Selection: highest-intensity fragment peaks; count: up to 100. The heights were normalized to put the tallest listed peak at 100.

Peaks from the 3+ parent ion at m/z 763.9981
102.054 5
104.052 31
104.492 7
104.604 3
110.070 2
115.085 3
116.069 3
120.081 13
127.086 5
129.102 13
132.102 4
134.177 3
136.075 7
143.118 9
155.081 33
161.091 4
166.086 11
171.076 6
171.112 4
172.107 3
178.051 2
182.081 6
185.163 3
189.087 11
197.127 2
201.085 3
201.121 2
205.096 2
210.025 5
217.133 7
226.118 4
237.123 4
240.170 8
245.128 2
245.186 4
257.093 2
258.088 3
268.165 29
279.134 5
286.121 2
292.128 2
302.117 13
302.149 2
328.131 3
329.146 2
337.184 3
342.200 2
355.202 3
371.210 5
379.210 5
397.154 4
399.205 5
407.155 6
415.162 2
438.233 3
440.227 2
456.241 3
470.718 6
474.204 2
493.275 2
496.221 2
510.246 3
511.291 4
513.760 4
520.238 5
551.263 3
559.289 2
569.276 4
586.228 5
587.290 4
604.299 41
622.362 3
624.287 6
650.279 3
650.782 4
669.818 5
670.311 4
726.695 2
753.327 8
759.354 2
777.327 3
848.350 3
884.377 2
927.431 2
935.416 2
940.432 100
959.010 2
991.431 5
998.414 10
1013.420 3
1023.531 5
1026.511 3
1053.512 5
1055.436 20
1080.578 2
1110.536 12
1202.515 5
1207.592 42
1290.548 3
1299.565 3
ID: GINKMGGM[Oxidation]EGPFGGGMENMGRF (0.55); GINKM[Oxidation]GGMEGPFGGGMENMGRF (0.40)
Protein: Heterogeneous nuclear ribonucleoprotein M (HNRNPM, P52272)
Location: 342-363
Taxon: Homo sapiens
What each peak is, taking the likeliest candidate: E immonium (102.054) | M immonium (104.052) | F immonium (120.081) | a2+ (143.118) | y1+ (166.086) | b2+ (171.112) | internal GPF (302.149) | y3+ (379.210) | b10++ (496.221) | y4+ (510.246) | y5+ (624.287) | y12++ (650.279) | y12++ iso1 (650.782) | y6+ (753.327) | y7+ (884.377) | b10-CH4SO+ (927.431) | b10+ (991.431) | y9+ (998.414) | y10+ (1055.436) | y11+ (1202.515) | y12+ (1299.565)

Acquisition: Sampled organism(s): Homo sapiens. Recorded for this sample: material: prefrontal cortex, sarkosyl-insoluble filament extract; clinical group: FTLD-TDP type C; extract: sarkosyl-insoluble, chymotrypsin digest; fraction: 2. Digested with chymotrypsin. The mass spectrometer used was Q Exactive Plus, with HCD as the fragmentation method.